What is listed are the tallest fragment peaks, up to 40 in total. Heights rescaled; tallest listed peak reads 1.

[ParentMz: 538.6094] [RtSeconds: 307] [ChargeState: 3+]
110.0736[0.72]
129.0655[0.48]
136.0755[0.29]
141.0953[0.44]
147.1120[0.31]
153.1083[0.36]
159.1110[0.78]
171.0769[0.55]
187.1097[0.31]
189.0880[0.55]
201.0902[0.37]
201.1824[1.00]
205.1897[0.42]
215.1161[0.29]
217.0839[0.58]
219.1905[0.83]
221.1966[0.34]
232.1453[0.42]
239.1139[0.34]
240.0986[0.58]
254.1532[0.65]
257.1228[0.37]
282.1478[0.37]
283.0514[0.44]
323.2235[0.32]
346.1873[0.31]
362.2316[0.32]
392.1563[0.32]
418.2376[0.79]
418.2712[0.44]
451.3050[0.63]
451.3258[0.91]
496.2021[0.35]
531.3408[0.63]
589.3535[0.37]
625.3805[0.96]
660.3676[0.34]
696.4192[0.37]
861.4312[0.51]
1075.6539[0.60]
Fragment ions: 451.3258 is y_1+, 625.3805 is y_3+, 696.4192 is y_4+, 201.0902 is b_2+, 282.1478 is b_3-H2O+
Leading candidate: [Acetyl]-ASVQQSTSSASSK[iTRAQ8plex]
Confidence in the match: 0.90
Not ruled out: none close
Formula: C58[13C]7H112N19[15N]O27
Intensity explained: 15%
Cleavages seen: 4 of 12
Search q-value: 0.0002
Organism: Arachis hypogaea
Precursor neutral mass: 1612.806 Da
Residues the ladder does not order: A1-S2, V3-S9

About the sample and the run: Species sampled: Arachis hypogaea. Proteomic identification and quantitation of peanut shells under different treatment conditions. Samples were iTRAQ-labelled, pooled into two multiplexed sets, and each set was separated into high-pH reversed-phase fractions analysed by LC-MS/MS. Conditions of this sample: run type: fraction series; material: shell; extract: high-pH reversed-phase peptide fraction; itraq channels: mixed treatment conditions. Digested with trypsin. The instrument used was TripleTOF 5600.